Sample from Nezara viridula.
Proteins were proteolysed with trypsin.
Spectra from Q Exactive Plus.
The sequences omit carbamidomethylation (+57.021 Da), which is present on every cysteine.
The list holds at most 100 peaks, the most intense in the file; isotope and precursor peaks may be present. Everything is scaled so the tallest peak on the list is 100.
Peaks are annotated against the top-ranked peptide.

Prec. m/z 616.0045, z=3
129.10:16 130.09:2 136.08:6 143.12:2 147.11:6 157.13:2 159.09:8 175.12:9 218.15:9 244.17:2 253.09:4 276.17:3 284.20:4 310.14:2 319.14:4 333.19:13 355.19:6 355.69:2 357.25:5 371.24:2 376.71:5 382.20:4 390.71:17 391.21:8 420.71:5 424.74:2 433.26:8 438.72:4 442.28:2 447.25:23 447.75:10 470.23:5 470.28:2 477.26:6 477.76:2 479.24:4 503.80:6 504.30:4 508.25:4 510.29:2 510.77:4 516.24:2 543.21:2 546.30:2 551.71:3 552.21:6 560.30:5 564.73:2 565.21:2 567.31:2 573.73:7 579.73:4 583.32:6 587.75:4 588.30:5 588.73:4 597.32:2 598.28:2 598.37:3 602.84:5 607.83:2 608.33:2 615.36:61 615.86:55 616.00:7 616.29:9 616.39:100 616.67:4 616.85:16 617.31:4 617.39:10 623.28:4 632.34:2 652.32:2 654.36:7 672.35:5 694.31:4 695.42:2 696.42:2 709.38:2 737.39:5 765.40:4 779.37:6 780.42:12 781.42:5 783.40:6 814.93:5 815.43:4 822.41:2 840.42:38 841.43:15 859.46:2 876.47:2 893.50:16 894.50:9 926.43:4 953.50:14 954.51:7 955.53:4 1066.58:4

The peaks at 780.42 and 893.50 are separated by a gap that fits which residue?
Subtraction gives 113.08, which matches the residue mass of leucine or isoleucine (L/I) (113.08).

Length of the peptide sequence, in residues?
A total of 17 residues.

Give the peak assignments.
y1 at 147.11; y2 at 218.15; y4 at 470.23; y5 at 583.32; y6 at 654.36; y7 at 783.40; y8 at 840.42; y8²⁺ at 420.71; y9 at 953.50; y9²⁺ at 477.26; y10 at 1066.58; y14²⁺ at 737.39; y16²⁺ at 859.46; b4 at 510.29; b6 at 709.38; b6²⁺ at 355.19; b7 at 780.42; b7²⁺ at 390.71; b8 at 893.50; b8²⁺ at 447.25; b9²⁺ at 503.80; b12²⁺ at 632.34; b15²⁺ at 814.93; y1-H2O at 129.10; y1-NH3 at 130.09; y7-H2O at 765.40; y8-H2O at 822.41; b7-NH3²⁺ at 382.20; b8-NH3 at 876.47; prec³⁺ at 616.00; int(HD) at 253.09; int(LLG) at 284.20; b6²⁺ iso1 at 355.69; b7²⁺ iso1 at 391.21; b8²⁺ iso1 at 447.75; y9²⁺ iso1 at 477.76; b9²⁺ iso1 at 504.30; b7 iso1 at 781.42; b15²⁺ iso1 at 815.43; y8 iso1 at 841.43; b8 iso1 at 894.50; y9 iso1 at 954.51

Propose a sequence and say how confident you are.
KLMHQAALLGEALHDAK (confidence 99%)

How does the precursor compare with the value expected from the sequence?
m/z (calc) = 616.0050; error = -0.8 ppm.